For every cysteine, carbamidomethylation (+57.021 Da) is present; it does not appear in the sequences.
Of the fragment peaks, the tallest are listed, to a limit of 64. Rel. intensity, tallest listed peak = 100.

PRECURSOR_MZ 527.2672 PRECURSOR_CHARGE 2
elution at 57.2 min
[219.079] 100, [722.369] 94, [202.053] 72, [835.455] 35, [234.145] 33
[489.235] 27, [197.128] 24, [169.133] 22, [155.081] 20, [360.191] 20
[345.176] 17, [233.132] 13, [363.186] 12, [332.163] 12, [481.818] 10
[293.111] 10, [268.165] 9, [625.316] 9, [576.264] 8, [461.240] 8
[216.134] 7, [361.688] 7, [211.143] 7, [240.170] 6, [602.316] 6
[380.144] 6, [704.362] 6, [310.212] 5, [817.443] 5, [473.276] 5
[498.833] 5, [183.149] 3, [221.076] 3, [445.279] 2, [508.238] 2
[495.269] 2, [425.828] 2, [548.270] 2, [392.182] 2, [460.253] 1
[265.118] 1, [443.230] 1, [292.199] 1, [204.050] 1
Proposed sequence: AM[Oxidation]LPVYESK - 0.99
Backbone bonds with an ion: 5 of 8 | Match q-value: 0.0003 | Measured neutral mass: 1052.520 Da | Stretches of unproven order: A1-M2, V5-Y6, S8-K9
Fragment matches: {"219.079": "b2", "722.369": "y6", "835.455": "y7", "234.145": "y2", "489.235": "int(PVYE)", "197.128": "int(PV)", "169.133": "int(PV-CO)", "155.081": "b2-CH4SO", "360.191": "int(PVY)", "345.176": "y3-H2O", "363.186": "y3", "332.163": "b3", "293.111": "int(YE)", "268.165": "b3-CH4SO", "625.316": "y5", "576.264": "int(PVYES)", "216.134": "y2-H2O", "361.688": "y6 2+", "211.143": "int(LP)", "380.144": "int(YES)", "704.362": "y6-H2O", "310.212": "int(LPV)", "817.443": "y7-H2O", "473.276": "int(LPVY)", "183.149": "int(LP-CO)", "508.238": "y4-H2O", "495.269": "precursor-CH4SO 2+", "392.182": "int(VYE)", "265.118": "int(YE-CO)"}

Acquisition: Proteolysis: trypsin. MS/MS acquired on Q Exactive.